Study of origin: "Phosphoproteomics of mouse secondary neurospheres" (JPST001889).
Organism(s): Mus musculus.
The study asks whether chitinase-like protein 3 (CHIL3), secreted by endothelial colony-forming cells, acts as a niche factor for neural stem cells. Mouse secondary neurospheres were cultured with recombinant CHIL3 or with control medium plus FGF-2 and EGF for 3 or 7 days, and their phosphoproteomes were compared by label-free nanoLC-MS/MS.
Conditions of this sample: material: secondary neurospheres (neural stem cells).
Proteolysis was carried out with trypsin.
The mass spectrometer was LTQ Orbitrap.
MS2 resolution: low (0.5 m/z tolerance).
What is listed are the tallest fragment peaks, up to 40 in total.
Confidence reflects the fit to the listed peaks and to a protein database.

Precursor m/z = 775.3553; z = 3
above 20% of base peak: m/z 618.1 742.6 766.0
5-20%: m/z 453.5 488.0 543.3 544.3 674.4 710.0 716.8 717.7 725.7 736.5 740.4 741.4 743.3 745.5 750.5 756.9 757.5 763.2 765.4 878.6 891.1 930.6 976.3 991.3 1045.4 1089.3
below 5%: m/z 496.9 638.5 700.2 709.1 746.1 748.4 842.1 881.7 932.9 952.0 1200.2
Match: RQLHIEGASLELS[Phospho]DDDTESK picked at isotope +1 (prob. 0.85)
PTMs: phosphorylation on S13 | Intensity explained: 48% | Measured neutral mass: 2323.044 Da (M+1 peak)
Fragment ions: 453.5 b8^2 | 618.1 b11^2 | 674.4 b12^2 | 709.1 b13-H3PO4^2 | 710.0 y12^2 | 736.5 y13-H2O^2 | 742.6 precursor-H3PO4^3 | 745.5 y13^2 | 881.7 b16-H3PO4^2 | 930.6 b16^2 | 976.3 y8 | 991.3 y9-H3PO4 | 1045.4 b18^2